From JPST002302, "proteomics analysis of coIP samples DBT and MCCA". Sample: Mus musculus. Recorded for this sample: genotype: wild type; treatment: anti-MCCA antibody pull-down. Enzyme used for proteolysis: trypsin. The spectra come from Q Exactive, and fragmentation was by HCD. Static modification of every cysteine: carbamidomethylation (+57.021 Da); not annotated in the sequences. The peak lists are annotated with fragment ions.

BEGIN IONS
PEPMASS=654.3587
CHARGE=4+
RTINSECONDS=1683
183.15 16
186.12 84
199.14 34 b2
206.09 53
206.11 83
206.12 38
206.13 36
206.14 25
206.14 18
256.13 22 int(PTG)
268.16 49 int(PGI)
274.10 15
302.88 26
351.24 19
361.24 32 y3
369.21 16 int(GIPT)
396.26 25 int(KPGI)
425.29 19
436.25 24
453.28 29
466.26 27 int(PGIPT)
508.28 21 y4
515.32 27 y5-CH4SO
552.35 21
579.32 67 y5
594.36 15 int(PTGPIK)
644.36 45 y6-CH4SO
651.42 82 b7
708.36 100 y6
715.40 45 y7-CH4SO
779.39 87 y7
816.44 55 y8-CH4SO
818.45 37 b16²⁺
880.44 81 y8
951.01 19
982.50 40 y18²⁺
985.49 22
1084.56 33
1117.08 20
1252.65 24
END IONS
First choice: VVGKPGIPTGPIKFDEVTAEAM(ox)TLK
Assignment confidence: fairly confident
PTMs: oxidation on M22
Elemental formula: C118H196N28O36S
Calculated mass: 2613.4088 Da
Matched intensity: 59%
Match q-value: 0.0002
Protein's organism: Mus musculus
Neutral mass: 2613.406 Da